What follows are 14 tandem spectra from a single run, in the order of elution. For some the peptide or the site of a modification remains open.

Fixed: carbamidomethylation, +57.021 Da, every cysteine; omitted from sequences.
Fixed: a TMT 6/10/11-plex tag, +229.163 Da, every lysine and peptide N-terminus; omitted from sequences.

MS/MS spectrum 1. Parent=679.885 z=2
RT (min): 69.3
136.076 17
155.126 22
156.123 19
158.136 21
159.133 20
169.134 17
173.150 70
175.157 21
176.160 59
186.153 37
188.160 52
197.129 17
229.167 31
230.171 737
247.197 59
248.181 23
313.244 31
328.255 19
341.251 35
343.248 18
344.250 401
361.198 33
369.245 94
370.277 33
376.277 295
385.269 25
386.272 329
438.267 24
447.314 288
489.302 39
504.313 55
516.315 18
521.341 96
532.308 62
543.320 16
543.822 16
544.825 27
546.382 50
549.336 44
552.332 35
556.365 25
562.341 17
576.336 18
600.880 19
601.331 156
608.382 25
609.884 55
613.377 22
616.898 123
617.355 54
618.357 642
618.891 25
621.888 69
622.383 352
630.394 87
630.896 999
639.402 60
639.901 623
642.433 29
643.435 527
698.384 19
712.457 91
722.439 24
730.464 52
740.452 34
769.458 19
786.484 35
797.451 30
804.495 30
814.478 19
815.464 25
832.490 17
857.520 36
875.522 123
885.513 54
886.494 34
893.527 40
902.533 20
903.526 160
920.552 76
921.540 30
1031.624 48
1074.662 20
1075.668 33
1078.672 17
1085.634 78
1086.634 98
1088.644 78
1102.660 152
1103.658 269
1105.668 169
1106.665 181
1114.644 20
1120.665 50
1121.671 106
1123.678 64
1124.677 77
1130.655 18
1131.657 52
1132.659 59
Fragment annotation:
376.277	y1
447.314	y2
546.382	y3
643.435	y4
386.272	b1
549.336	b2
712.457	y5-H3PO4
875.522	y6-H3PO4
438.267	y6-H3PO4++
532.308	b2-NH3
618.357	b3-H3PO4
814.478	b5-H3PO4
885.513	b6-H3PO4
521.341	a2
630.896	precursor-H3PO4++
136.076	Imm-Y
230.171	tag ion
Top hit: RYS[Phospho]PVAK
Reliability: 99%
Other contenders: none
Formula: C53[13C]8H102N13[15N]2O17P

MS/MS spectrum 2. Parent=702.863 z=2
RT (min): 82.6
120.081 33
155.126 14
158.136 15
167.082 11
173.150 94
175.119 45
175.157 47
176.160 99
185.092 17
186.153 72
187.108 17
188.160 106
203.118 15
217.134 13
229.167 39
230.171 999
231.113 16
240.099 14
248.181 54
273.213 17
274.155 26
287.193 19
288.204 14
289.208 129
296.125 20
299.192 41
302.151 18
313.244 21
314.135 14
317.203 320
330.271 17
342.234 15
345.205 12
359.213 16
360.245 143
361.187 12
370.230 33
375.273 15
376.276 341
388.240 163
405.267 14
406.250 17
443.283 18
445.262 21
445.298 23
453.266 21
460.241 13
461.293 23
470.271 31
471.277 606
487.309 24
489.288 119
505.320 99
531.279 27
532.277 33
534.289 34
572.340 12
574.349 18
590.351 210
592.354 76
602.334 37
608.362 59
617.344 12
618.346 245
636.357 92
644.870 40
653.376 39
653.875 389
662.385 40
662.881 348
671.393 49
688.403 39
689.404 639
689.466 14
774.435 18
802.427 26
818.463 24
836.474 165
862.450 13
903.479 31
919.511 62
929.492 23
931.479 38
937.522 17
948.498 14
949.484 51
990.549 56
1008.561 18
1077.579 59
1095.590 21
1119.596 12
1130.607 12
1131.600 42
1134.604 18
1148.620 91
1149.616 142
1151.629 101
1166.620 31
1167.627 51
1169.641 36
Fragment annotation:
376.276	y1
505.320	y2
592.354	y3
689.404	y4
345.205	y4++
836.474	y5
317.203	b1
388.240	b2
487.309	y2-H2O
671.393	y4-H2O
818.463	y5-H2O
919.511	y6-H3PO4
990.549	y7-H3PO4
370.230	b2-H2O
471.277	b3-H3PO4
618.346	b4-H3PO4
802.427	b6-H3PO4
931.479	b7-H3PO4
289.208	a1
360.245	a2
653.875	precursor-H3PO4++
167.082	int. PS-H2O
185.092	int. PS
296.125	int. PSE-H2O
314.135	int. PSE
120.081	Imm-F
230.171	tag ion
Top hit: SAT[Phospho]FPSEK
Reliability: 98%
Other contenders: none
Formula: C54[13C]8H100N11[15N]2O21P

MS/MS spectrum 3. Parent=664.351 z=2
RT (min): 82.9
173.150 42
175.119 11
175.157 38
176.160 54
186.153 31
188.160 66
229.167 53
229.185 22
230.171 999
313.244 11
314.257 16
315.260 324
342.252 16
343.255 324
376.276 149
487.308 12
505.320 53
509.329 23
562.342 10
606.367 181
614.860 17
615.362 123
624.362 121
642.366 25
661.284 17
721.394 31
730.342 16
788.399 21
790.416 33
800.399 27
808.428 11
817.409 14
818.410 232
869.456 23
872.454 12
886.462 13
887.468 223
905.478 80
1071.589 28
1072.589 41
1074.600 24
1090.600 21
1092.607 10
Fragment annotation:
376.276	y1
505.320	y2
606.367	y3
721.394	y4
343.255	b1
487.308	y2-H2O
790.416	y5-H3PO4
887.468	y6-H3PO4
509.329	b3-H3PO4
624.362	b4-H3PO4
315.260	a1
615.362	precursor-H3PO4++
230.171	tag ion
Top hit: LPS[Phospho]DTEK
Reliability: 99%
Other contenders: none
Formula: C49[13C]8H97N10[15N]2O21P

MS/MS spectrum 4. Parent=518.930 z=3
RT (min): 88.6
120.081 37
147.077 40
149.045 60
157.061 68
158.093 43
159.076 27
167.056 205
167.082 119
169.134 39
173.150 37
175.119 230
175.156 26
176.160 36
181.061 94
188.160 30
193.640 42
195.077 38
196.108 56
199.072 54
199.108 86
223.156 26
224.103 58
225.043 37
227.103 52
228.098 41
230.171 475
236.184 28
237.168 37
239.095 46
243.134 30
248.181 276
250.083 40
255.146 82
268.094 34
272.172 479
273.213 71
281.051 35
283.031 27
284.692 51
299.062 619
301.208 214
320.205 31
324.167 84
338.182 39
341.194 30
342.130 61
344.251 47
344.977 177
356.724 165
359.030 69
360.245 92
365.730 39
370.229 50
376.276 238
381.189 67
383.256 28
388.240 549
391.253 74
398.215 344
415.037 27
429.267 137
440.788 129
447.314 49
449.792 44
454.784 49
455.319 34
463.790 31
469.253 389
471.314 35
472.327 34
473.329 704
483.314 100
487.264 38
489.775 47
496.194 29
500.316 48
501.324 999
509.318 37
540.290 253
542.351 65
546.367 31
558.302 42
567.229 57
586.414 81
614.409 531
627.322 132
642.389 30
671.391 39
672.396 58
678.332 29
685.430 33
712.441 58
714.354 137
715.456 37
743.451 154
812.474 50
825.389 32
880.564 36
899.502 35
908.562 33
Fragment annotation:
175.119	y1
272.172	y2
496.194	y4
567.229	y5
301.208	b1
388.240	b2
501.324	b3
614.409	b4
743.451	b5
158.093	y1-NH3
255.146	y2-NH3
341.194	y3-H3PO4
398.215	y4-H3PO4
469.253	y5-H3PO4
540.290	y6-H3PO4
627.322	y7-H3PO4
714.354	y8-H3PO4
370.229	b2-H2O
483.314	b3-H2O
812.474	b6-H2O
899.502	b7-H2O
273.213	a1
360.245	a2
473.329	a3
586.414	a4
715.456	a5
159.076	int. SA
243.134	int. LE
230.171	tag ion
Top hit: ASLLESSAAGS[Phospho]PR
Reliability: 99%
Other contenders: none
Formula: C59[13C]4H109N17[15N]O25P

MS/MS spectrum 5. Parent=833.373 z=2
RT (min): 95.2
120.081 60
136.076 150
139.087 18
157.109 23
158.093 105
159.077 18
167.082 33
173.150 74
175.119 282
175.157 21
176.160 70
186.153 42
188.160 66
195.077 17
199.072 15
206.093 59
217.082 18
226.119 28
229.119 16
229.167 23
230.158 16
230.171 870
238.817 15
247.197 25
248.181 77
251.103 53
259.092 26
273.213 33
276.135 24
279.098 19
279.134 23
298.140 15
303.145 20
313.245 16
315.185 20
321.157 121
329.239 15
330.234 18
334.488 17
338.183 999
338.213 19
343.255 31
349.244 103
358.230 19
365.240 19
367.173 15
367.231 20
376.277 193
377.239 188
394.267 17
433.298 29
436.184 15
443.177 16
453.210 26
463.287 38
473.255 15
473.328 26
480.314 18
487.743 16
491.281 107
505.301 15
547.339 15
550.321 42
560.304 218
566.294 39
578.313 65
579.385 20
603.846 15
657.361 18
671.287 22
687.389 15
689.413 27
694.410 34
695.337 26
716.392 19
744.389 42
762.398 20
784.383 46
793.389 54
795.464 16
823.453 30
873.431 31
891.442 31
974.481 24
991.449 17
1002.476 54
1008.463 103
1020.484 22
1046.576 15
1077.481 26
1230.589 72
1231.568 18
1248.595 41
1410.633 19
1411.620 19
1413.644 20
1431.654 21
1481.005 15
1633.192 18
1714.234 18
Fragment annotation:
175.119	y1
338.183	y2
453.210	y3
566.294	y4
695.337	y5
1008.463	y8
377.239	b1
491.281	b2
157.109	y1-H2O
158.093	y1-NH3
321.157	y2-NH3
436.184	y3-NH3
1077.481	y9-H3PO4
560.304	b3-H3PO4
657.361	b4-H3PO4
744.389	b5-H3PO4
873.431	b6-H3PO4
1002.476	b7-H3PO4
1230.589	b9-H3PO4
349.244	a1
463.287	a2
784.383	precursor-H3PO4++
199.072	int. SE-H2O
217.082	int. SE
229.119	int. LD
251.103	int. DY-CO
259.092	int. EE
279.098	int. DY
443.177	int. PSEE
671.287	int. PSEELD
120.081	Imm-F
136.076	Imm-Y
230.171	tag ion
Top hit: FNS[Phospho]PSEELDYR
Reliability: 98%
Other contenders: none
Formula: C67[13C]4H106N16[15N]O27P

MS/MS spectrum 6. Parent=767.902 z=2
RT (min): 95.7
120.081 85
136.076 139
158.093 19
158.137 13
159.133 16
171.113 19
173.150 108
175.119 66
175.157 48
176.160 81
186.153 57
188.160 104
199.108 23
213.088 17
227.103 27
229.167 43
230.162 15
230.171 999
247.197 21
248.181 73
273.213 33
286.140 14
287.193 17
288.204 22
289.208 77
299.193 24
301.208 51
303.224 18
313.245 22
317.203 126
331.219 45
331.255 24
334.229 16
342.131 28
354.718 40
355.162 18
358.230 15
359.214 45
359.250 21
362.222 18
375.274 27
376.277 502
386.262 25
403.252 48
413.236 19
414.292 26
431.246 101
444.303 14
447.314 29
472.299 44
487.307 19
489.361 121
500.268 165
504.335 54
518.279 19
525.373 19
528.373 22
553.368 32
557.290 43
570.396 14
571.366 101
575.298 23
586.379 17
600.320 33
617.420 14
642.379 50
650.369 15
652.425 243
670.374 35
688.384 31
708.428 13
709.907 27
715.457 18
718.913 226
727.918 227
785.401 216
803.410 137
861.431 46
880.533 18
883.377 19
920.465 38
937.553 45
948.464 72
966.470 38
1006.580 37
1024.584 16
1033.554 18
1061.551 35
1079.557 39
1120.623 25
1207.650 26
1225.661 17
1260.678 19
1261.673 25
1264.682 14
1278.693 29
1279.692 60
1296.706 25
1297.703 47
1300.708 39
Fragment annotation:
376.277	y1
489.361	y2
652.425	y3
880.533	y5
937.553	y6
317.203	b1
431.246	b2
883.377	b6
359.250	y1-NH3
1006.580	y7-H3PO4
1120.623	y8-H3PO4
413.236	b2-H2O
500.268	b3-H3PO4
557.290	b4-H3PO4
670.374	b5-H3PO4
785.401	b6-H3PO4
948.464	b7-H3PO4
1061.551	b8-H3PO4
289.208	a1
403.252	a2
718.913	precursor-H3PO4++
286.140	int. GLD
136.076	Imm-Y
230.171	tag ion
Top hit: SNS[Phospho]GLDYIK
Reliability: 99%
Other contenders: none
Formula: C59[13C]8H110N13[15N]2O23P

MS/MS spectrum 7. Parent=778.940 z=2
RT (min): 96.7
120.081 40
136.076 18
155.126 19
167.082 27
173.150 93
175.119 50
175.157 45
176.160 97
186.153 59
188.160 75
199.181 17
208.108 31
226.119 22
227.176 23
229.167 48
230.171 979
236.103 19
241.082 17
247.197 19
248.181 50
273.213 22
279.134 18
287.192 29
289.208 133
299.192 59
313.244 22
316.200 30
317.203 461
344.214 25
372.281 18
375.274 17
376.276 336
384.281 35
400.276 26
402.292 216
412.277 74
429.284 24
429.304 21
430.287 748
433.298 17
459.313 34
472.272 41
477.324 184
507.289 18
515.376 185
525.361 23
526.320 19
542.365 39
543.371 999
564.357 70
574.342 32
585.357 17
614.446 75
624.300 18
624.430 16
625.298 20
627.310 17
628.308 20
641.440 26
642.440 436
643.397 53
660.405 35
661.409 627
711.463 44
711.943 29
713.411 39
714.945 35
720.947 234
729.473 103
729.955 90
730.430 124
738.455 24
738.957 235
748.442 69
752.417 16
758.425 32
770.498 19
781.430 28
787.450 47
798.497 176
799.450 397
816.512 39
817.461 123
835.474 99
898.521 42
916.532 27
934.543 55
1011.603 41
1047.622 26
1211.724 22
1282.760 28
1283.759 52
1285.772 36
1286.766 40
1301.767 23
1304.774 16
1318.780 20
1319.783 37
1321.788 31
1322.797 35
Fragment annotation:
376.276	y1
477.324	y2
564.357	y3
661.409	y4
317.203	b1
430.287	b2
543.371	b3
642.440	b4
729.473	b5
459.313	y2-H2O
643.397	y4-H2O
730.430	y5-H3PO4
817.461	y6-H3PO4
916.532	y7-H3PO4
412.277	b2-H2O
525.361	b3-H2O
624.430	b4-H2O
711.463	b5-H2O
798.497	b6-H3PO4
289.208	a1
402.292	a2
515.376	a3
614.446	a4
729.955	precursor-H3PO4++
199.181	int. LL-CO
227.176	int. LL
230.171	tag ion
Top hit: SLLVSS[Phospho]PSTK
Reliability: 95%
Other contenders: none
Formula: C60[13C]8H120N13[15N]2O23P

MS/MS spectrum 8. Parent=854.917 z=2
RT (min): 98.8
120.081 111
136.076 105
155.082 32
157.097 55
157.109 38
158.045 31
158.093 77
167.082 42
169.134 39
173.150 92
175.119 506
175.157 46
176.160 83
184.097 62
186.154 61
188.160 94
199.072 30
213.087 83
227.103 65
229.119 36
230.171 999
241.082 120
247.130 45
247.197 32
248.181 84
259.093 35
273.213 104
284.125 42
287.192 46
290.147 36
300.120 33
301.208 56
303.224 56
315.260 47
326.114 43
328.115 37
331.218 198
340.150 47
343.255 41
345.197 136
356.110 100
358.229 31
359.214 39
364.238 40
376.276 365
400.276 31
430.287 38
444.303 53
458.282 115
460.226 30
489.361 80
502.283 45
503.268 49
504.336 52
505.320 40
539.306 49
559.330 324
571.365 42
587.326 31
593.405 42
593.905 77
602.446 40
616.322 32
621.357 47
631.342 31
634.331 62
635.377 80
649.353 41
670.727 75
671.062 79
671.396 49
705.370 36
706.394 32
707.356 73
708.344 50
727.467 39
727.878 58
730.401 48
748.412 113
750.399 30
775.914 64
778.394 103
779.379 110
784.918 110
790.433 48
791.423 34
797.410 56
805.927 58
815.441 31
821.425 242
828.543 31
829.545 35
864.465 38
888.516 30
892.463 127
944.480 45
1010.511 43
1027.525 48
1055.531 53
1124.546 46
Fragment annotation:
175.119	y1
331.218	b1
444.303	b2
559.330	b3
706.394	b4
821.425	b5
892.463	b6
1055.531	b7
157.109	y1-H2O
158.093	y1-NH3
790.433	y7-H3PO4
1124.546	b8-H3PO4
303.224	a1
864.465	a6
805.927	precursor-H3PO4++
120.081	Imm-F
136.076	Imm-Y
230.171	tag ion
Top hit: TIDFDAYS[Phospho]VGRR
Reliability: 99%
Other contenders: none
Formula: C69[13C]4H115N19[15N]O25P

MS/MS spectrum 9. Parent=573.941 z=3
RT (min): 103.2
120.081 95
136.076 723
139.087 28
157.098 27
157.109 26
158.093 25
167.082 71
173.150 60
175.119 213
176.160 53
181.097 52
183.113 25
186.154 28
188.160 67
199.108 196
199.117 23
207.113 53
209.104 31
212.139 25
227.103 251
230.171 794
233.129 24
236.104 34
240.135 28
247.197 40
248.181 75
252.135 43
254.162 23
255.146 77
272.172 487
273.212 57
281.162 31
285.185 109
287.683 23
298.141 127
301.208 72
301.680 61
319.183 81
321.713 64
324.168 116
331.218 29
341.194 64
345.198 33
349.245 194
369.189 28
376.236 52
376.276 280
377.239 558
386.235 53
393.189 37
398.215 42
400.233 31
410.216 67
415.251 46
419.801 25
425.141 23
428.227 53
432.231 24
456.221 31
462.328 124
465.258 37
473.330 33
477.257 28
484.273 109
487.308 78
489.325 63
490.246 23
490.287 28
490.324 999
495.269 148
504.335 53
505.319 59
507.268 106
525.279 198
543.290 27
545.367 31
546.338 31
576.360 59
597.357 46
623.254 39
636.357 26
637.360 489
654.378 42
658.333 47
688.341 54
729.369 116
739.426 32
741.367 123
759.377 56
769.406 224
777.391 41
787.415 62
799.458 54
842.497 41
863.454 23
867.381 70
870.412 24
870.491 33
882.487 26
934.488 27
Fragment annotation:
175.119	y1
272.172	y2
623.254	y5
377.239	b1
490.324	b2
637.360	b3
863.454	b5
934.488	b6
157.109	y1-H2O
158.093	y1-NH3
254.162	y2-H2O
255.146	y2-NH3
341.194	y3-H3PO4
428.227	y4-H3PO4
525.279	y5-H3PO4
688.341	y6-H3PO4
759.377	y7-H3PO4
799.458	b5-CH4SO
870.491	b6-CH4SO
349.245	a1
462.328	a2
199.108	int. PE-CO
227.103	int. PE
298.141	int. PEA
120.081	Imm-F
136.076	Imm-Y
230.171	tag ion
Top hit: FLM[Oxidation]PEAYPSS[Phospho]PR
Reliability: 95%
Other contenders: none
Formula: C72[13C]4H116N16[15N]O24PS

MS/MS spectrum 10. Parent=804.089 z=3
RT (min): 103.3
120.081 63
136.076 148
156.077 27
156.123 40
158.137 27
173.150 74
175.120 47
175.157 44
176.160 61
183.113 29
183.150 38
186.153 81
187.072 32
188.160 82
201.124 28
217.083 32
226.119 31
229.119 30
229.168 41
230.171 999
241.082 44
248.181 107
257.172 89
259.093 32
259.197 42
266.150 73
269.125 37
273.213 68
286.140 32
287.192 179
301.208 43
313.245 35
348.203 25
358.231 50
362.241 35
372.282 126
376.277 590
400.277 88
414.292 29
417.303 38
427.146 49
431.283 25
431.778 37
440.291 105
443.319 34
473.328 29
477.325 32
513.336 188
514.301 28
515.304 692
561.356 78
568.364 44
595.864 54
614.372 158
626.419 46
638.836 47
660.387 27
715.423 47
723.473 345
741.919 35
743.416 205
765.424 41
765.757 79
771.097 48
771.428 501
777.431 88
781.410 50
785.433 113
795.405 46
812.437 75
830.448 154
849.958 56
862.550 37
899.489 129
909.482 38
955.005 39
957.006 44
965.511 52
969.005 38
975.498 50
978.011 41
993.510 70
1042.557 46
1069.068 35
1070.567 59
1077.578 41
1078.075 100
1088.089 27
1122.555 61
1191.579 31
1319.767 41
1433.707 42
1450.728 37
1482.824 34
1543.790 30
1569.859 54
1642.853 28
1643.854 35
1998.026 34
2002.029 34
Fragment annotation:
376.277	y1
513.336	y2
257.172	y2++
626.419	y3
723.473	y4
362.241	y4++
440.291	y5++
561.356	y7++
287.192	b1
400.277	b2
515.304	b3
614.372	b4
743.416	b5
830.448	b6
993.510	b7
1122.555	b8
862.550	y5-NH3
431.778	y5-NH3++
595.864	y8-H3PO4++
1319.767	y9-H3PO4
660.387	y9-H3PO4++
1482.824	y10-H3PO4
741.919	y10-H3PO4++
1569.859	y11-H3PO4
785.433	y11-H3PO4++
849.958	y12-H3PO4++
899.489	y13-H3PO4++
957.006	y14-H3PO4++
812.437	b6-H2O
975.498	b7-H2O
1191.579	b9-H3PO4
1433.707	b11-H3PO4
795.405	b12-H3PO4++
969.005	b15-H3PO4++
259.197	a1
372.282	a2
715.423	a5
965.511	a7
771.428	precursor-H3PO4+++
201.124	int. LD-CO
217.083	int. ES
229.119	int. LD
348.203	int. PLH
136.076	Imm-Y
230.171	tag ion
Top hit: GLDVESYES[Phospho]LERPLHK
Reliability: 99%
Other contenders: none
Formula: C98[13C]8H171N24[15N]2O35P

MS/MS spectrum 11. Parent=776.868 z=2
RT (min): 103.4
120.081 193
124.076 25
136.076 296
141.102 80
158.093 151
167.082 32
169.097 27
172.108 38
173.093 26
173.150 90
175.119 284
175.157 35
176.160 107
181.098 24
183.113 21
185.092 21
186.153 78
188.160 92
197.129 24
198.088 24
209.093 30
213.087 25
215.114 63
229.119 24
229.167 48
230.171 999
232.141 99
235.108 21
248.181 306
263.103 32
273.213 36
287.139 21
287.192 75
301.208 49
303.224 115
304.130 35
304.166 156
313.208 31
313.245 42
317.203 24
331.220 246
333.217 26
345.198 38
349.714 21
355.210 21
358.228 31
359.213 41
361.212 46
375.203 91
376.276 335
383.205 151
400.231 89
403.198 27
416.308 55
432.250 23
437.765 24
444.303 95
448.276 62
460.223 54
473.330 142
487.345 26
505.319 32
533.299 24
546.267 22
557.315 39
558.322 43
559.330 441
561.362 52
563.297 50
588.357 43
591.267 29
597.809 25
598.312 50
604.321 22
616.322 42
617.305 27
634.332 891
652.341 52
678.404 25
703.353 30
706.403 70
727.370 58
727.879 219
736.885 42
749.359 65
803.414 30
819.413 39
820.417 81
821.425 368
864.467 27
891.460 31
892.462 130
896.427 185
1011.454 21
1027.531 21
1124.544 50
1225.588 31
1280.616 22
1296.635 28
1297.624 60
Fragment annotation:
175.119	y1
232.141	y2
331.220	b1
444.303	b2
559.330	b3
706.403	b4
821.425	b5
892.462	b6
158.093	y1-NH3
215.114	y2-NH3
400.231	y4-H3PO4
563.297	y5-H3PO4
634.332	y6-H3PO4
749.359	y7-H3PO4
896.427	y8-H3PO4
1011.454	y9-H3PO4
803.414	b5-H2O
1124.544	b8-H3PO4
303.224	a1
416.308	a2
678.404	a4
864.467	a6
727.879	precursor-H3PO4++
229.119	int. ID
235.108	int. AY
263.103	int. DF
120.081	Imm-F
136.076	Imm-Y
230.171	tag ion
Top hit: TIDFDAYS[Phospho]VGR
Reliability: 99%
Other contenders: none
Formula: C63[13C]4H103N15[15N]O24P

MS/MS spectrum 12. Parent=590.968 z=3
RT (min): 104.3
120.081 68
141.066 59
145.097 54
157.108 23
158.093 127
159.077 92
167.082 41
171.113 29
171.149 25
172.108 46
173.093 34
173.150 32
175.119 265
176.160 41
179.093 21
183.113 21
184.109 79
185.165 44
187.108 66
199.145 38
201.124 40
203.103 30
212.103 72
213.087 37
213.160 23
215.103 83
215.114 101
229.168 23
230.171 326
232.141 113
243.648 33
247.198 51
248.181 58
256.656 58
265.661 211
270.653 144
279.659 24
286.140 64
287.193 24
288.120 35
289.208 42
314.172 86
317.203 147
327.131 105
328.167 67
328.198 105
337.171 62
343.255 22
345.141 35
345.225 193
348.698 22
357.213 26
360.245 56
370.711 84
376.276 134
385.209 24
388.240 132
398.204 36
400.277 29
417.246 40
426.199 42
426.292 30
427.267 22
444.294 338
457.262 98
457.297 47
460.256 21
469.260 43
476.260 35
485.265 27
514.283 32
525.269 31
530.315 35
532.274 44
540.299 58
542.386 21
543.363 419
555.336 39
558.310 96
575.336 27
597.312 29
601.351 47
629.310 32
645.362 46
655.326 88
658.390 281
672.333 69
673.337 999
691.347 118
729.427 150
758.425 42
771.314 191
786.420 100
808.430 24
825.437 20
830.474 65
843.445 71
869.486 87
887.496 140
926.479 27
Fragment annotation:
175.119	y1
232.141	y2
345.225	y3
444.294	y4
543.363	y5
658.390	y6
729.427	y7
830.474	y8
887.496	y9
558.310	y11++
317.203	b1
388.240	b2
771.314	b5
157.108	y1-H2O
158.093	y1-NH3
215.114	y2-NH3
328.198	y3-NH3
427.267	y4-NH3
869.486	y9-H2O
457.262	b3-H3PO4
673.337	b5-H3PO4
786.420	b6-H3PO4
843.445	b7-H3PO4
289.208	a1
360.245	a2
141.066	int. GT-H2O
145.097	int. TA-CO
159.077	int. GT
171.113	int. LG
171.149	int. VV-CO
173.093	int. TA
185.165	int. VL-CO
187.108	int. DV-CO
199.145	int. VV
213.160	int. VL
215.103	int. DV
286.140	int. DLG
288.120	int. TAD
314.172	int. DVV
345.141	int. GTAD
385.209	int. ADVV
230.171	tag ion
Top hit: SAS[Phospho]TDLGTADVVLGR
Reliability: 75%
Other contenders: SAST[Phospho]DLGTADVVLGR (20%)
Too few site-determining ions to place the modification firmly.

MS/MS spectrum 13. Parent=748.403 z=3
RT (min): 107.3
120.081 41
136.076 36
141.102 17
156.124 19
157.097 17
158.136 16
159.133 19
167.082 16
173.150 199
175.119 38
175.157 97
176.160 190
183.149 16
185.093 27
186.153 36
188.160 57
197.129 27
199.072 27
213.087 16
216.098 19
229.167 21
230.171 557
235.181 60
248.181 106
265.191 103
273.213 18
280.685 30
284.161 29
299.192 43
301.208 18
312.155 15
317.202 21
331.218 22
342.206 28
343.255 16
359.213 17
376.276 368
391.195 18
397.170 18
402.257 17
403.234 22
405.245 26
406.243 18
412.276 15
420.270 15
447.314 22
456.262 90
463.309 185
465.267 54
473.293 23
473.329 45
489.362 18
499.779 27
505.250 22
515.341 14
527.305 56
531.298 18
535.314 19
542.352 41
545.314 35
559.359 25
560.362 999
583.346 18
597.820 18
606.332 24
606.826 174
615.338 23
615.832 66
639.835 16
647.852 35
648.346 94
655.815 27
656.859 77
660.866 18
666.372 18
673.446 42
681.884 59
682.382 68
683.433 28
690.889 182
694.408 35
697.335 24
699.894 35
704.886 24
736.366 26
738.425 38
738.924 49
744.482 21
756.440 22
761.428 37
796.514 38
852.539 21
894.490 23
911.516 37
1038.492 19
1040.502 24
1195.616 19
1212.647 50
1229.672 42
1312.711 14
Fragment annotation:
376.276	y1
463.309	y2
560.362	y3
280.685	y3++
673.446	y4
397.170	b1
391.195	b4++
505.250	b6++
655.815	b9++
542.352	y3-H2O
412.276	b2-H3PO4
527.305	b3-H3PO4
342.206	b4-H3PO4++
911.516	b6-H3PO4
456.262	b6-H3PO4++
499.779	b7-H3PO4++
1212.647	b9-H3PO4
606.826	b9-H3PO4++
230.171	tag ion
Top hit: S[Phospho]LDRLDSVDM[Oxidation]LLPSK
Reliability: 90%
Other contenders: none
Formula: C88[13C]8H166N21[15N]2O33PS

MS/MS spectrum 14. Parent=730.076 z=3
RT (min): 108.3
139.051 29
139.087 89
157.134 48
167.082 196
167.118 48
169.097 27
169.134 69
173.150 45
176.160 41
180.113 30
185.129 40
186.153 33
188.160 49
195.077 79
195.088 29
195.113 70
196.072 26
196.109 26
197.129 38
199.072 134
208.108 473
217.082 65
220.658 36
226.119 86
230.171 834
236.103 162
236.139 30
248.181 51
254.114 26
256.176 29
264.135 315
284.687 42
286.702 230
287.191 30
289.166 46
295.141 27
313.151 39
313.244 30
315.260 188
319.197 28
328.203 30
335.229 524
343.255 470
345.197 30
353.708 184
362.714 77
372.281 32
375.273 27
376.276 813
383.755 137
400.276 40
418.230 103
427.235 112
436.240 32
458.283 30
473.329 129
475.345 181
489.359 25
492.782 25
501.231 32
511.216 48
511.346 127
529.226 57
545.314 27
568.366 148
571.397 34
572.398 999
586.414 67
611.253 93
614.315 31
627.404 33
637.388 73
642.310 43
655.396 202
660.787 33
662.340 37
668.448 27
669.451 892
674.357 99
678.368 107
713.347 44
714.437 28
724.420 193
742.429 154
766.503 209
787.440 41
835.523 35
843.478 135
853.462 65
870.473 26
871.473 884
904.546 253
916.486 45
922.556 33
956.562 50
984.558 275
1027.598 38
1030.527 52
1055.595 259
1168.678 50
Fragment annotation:
376.276	y1
475.345	y2
572.398	y3
286.702	y3++
669.451	y4
335.229	y4++
766.503	y5
383.755	y5++
343.255	b1
511.346	b3
568.366	b4
655.396	b5
742.429	b6
871.473	b7
984.558	b8
1055.595	b9
1168.678	b10
835.523	y6-H3PO4
922.556	y7-H3PO4
637.388	b5-H2O
724.420	b6-H2O
853.462	b7-H2O
315.260	a1
627.404	a5
714.437	a6
843.478	a7
956.562	a8
1027.598	a9
157.134	int. LA-CO
167.118	int. PP-CO
169.097	int. PA
169.134	int. PV-CO
185.129	int. LA
195.113	int. PP
197.129	int. PV
199.072	int. SE-H2O
217.082	int. SE
226.119	int. PAG
313.151	int. PAGS
529.226	int. PAGSSE
230.171	tag ion
Top hit: LPAGSSELALSS[Phospho]PPPVK
Reliability: 75%
Other contenders: LPAGSSELALS[Phospho]SPPPVK (20%)
Too few site-determining ions to place the modification firmly.

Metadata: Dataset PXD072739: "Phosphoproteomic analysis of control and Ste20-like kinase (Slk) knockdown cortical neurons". Sample species: Mus musculus. Sample conditions: material: cultured cortical neurons; time: 14-15 days in vitro; medium: Basal Medium Eagle with B-27, FBS, glucose, L-glutamine; extract: phosphopeptide enrichment; mixed conditions: control vector (channels 126-128C) and Slk knockdown shRNA (channels 129N-131). Proteins were subjected to digestion with trypsin. Mass spectrometer Q Exactive, fragmentation HCD.